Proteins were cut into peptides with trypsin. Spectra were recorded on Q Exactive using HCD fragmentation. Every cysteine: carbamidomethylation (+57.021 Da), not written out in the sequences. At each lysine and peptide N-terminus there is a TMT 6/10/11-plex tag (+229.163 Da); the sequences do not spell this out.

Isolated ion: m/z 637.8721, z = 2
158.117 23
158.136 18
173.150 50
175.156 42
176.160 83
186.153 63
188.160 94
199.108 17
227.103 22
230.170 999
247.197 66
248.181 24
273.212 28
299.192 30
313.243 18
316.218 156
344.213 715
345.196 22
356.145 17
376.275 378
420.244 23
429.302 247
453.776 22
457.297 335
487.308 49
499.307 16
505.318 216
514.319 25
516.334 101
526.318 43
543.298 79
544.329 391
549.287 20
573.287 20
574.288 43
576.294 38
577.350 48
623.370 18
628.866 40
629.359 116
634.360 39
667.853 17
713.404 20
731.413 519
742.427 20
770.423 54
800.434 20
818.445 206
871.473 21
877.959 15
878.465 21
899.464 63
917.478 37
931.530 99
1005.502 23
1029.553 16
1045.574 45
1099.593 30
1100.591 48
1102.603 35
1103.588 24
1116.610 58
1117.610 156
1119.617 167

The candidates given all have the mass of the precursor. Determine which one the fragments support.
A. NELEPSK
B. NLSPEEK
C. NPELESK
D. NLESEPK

The peptide is NLSPEEK (B). b and y ions matched in the spectrum: 4 for A, 11 for B, 4 for C and 6 for D.

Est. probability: 0.85
Other candidates: NISPEEK (0.15)
Assigned peaks under the best match: 376.275 [y(1)+], 505.318 [y(2)+], 634.360 [y(3)+], 731.413 [y(4)+], 818.445 [y(5)+], 931.530 [y(6)+], 344.213 [b(1)+], 457.297 [b(2)+], 544.329 [b(3)+], 770.423 [b(5)+], 899.464 [b(6)+], 487.308 [y(2)-H2O+], 713.404 [y(4)-H2O+], 800.434 [y(5)-H2O+], 526.318 [b(3)-H2O+], 623.370 [b(4)-H2O+], 316.218 [a(1)+], 429.302 [a(2)+], 516.334 [a(3)+], 742.427 [a(5)+], 871.473 [a(6)+], 628.866 [p-H2O++], 629.359 [p-NH3++], 199.108 [internal PE-CO], 227.103 [internal PE], 356.145 [internal PEE], 230.170 [intact tag]